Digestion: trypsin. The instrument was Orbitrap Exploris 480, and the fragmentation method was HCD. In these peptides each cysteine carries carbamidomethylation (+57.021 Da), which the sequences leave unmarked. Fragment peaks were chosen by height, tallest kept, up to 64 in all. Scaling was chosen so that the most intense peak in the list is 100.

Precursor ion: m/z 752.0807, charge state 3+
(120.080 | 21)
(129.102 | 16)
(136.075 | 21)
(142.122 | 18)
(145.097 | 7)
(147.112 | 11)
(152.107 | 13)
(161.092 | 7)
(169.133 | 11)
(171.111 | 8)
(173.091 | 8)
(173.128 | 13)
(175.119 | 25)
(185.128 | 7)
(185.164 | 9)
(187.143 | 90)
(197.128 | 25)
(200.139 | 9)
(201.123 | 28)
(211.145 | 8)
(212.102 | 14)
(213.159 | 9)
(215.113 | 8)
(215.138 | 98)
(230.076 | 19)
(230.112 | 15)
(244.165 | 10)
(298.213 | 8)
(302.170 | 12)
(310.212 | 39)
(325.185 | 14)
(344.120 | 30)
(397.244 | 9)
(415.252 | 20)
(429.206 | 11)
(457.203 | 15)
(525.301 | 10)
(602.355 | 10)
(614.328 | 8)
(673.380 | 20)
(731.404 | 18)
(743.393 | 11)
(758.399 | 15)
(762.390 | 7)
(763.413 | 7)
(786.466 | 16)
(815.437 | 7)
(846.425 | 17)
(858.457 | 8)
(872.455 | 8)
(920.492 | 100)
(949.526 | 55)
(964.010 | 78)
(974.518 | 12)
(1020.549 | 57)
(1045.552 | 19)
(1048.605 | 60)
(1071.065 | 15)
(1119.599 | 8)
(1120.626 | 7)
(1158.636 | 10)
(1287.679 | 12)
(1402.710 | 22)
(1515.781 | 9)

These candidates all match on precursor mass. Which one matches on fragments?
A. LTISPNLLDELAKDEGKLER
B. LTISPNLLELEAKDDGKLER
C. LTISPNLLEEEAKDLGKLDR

A
How many b and y ions match? 17 for A, 11 for B and 10 for C.

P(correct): 0.99
Peak assignments: 920.492 y16 2+, 215.138 b2, 187.143 a2, 964.010 y17 2+, 1020.549 y18 2+, 949.526 b9-H2O, 310.212 b3-H2O, 201.123 int(IS), 197.128 b2-H2O, 175.119 y1, 1402.710 y12, 415.252 b4, 1045.552 y9, 731.404 y6, 846.425 y7, 1071.065 y19 2+, 758.399 y13 2+, 325.185 int(PNL), 212.102 int(PN), 173.128 int(IS-CO), 974.518 y8, 1287.679 y11, 302.170 int(TIS), 602.355 y5, 1158.636 y10, 200.139 int(AK), 1515.781 y13, 397.244 b4-H2O, 185.128 int(LA)
Likely co-fragmented peptide: NDNIVYIGDLIQK [z=2] - 147.112 y1, 230.076 b2, 344.120 b3, 457.203 b4, 673.380 y6, 786.466 y7